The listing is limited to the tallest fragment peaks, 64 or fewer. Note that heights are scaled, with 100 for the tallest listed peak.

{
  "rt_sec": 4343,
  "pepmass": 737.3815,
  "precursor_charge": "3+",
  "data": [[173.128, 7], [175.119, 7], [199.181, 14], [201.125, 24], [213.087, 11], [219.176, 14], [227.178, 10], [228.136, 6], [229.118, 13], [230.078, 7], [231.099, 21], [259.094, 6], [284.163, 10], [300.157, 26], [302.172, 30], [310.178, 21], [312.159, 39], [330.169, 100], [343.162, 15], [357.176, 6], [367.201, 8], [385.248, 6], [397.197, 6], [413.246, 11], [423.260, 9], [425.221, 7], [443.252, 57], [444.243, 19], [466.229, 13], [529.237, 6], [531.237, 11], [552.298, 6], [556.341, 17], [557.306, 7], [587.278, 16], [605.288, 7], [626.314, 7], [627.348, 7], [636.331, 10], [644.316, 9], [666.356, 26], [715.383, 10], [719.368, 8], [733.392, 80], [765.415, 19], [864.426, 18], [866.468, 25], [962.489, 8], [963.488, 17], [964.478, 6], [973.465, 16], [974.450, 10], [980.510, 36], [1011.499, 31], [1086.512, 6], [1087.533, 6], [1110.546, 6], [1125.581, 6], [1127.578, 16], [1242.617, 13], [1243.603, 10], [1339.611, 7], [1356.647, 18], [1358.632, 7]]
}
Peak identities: 228.136 internal-GGL, 231.099 a(2), 259.094 b(2), 284.163 internal-LST-H2O, 302.172 internal-LST, 343.162 internal-GGLD, 367.201 y(7)^2, 466.229 y(4), 636.331 y(6), 715.383 y(7)-H2O, 733.392 y(7), 864.426 y(8), 973.465 b(10), 1011.499 y(9), 1086.512 b(11)
Rank 1: EEALSTGGLDLIFMPGLGFDK (0.90)
Modified residues: none; Elemental formula: C100H156N22O32S; Calculated monoisotopic mass: 2209.0977 Da; Bond coverage: 8 of 20; Protein: 5-formyltetrahydrofolate cyclo-ligase (MTHFS, P49914); Residues: 121-141; Species: Homo sapiens; Precursor neutral mass: 2209.123 Da; Residues the ladder does not order: A3-D10, G16-L17, G18-K21

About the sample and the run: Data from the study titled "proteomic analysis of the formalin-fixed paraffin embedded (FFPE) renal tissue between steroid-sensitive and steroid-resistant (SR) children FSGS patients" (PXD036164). The origin of the sample is Homo sapiens. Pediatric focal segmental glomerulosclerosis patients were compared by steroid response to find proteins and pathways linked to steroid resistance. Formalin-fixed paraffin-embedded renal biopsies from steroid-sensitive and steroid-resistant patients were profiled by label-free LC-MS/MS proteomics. Sample conditions: material: kidney biopsy, formalin-fixed paraffin-embedded; clinical group: focal segmental glomerulosclerosis (children). Digestion protease: trypsin. MS2 spectra: HCD, acquired on Q Exactive HF.